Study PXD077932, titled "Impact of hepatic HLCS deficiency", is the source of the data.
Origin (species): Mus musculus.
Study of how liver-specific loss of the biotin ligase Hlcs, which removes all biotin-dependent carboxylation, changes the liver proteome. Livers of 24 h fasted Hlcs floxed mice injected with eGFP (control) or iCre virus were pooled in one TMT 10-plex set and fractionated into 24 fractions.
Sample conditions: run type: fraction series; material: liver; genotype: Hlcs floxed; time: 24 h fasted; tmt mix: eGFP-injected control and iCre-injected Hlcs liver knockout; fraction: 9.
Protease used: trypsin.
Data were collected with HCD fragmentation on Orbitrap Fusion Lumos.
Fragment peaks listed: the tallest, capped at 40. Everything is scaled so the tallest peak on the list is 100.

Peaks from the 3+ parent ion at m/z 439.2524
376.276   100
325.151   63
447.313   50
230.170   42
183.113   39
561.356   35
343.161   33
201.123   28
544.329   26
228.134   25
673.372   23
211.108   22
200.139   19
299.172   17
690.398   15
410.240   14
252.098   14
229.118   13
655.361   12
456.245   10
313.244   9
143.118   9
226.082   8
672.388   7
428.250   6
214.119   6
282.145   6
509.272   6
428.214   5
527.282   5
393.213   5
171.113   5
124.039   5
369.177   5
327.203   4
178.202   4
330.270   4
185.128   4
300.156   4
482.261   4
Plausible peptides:
  EVNLAVENAK(tmt)	near certain, 99%
Molecular formula: C54[13C]4H99N14[15N]O19
Precursor error: +0.6 ppm
Share of listed intensity explained: 78%
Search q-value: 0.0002
Neutral mass: 1314.735 Da
Identified fragments: 376.28 (y_1) | 447.31 (y_2) | 561.36 (y_3) | 690.40 (y_4) | 229.12 (b_2) | 343.16 (b_3) | 456.25 (b_4) | 527.28 (b_5) | 672.39 (y_4-H2O) | 673.37 (y_4-NH3) | 211.11 (b_2-H2O) | 325.15 (b_3-H2O) | 509.27 (b_5-H2O) | 201.12 (a_2) | 428.25 (a_4) | 143.12 (int AV-CO) | 171.11 (int AV) | 185.13 (int LA) | 200.14 (int NL-CO) | 214.12 (int VN) | 228.13 (int NL) | 282.15 (int AVE-H2O) | 299.17 (int NLA) | 300.16 (int AVE) | 327.20 (int VNL) | 230.17 (whole tag)